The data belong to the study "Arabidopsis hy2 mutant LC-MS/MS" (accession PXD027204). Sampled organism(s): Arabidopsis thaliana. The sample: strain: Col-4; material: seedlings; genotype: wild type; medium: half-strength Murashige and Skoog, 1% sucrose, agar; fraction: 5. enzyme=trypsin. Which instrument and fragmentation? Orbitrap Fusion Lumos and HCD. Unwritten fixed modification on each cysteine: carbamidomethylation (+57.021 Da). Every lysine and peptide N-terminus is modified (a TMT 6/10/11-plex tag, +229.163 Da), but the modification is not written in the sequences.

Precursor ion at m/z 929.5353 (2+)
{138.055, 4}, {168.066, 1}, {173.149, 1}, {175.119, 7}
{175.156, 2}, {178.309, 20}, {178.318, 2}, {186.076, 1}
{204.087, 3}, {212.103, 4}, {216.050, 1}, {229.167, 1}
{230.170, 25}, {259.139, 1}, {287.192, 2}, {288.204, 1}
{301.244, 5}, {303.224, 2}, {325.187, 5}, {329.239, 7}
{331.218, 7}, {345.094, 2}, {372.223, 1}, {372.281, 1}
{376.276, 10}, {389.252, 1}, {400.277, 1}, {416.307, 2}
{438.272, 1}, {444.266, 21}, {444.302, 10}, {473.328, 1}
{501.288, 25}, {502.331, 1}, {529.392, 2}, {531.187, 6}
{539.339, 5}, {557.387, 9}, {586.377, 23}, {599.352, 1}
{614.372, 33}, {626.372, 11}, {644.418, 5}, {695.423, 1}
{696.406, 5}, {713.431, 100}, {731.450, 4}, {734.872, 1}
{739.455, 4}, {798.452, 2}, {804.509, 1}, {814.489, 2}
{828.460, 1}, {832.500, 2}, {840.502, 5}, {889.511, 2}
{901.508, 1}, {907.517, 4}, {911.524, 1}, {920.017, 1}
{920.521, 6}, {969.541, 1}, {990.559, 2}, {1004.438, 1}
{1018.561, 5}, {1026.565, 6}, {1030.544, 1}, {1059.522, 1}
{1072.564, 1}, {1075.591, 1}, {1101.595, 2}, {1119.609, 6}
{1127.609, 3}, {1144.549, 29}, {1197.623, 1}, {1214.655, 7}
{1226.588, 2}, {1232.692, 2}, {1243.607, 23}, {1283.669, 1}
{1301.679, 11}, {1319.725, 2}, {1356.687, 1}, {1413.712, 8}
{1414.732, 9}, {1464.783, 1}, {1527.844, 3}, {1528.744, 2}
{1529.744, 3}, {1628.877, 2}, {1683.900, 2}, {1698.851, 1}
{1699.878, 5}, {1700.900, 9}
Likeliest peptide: TLLSSTGETISYK (0.99)
Theoretical neutral mass: 1857.0501 Da | Precursor mass error: +3.2 ppm | Intensity explained: 29% | Bond coverage: 12 of 12 | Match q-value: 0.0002 | Protein match: Monodehydroascorbate reductase 4, peroxisomal (MDAR4, Q9LK94) | Precursor neutral mass: 1857.056 Da | Residues the ladder does not order: none
Ion assignments: 230.170 (tag ion) | 303.224 (a1) | 331.218 (b1) | 376.276 (y1) | 416.307 (a2) | 444.302 (b2) | 529.392 (a3) | 539.339 (y2) | 557.387 (b3) | 626.372 (y3) | 644.418 (b4) | 731.450 (b5) | 739.455 (y4) | 814.489 (b6-H2O) | 832.500 (b6) | 840.502 (y5) | 889.511 (b7) | 920.521 (parent-H2O++) | 969.541 (y6) | 1018.561 (b8) | 1026.565 (y7) | 1101.595 (b9-H2O) | 1119.609 (b9) | 1127.609 (y8) | 1197.623 (y9-NH3) | 1214.655 (y9) | 1232.692 (b10) | 1283.669 (y10-H2O) | 1301.679 (y10) | 1319.725 (b11) | 1464.783 (b12-H2O) | 1527.844 (y12)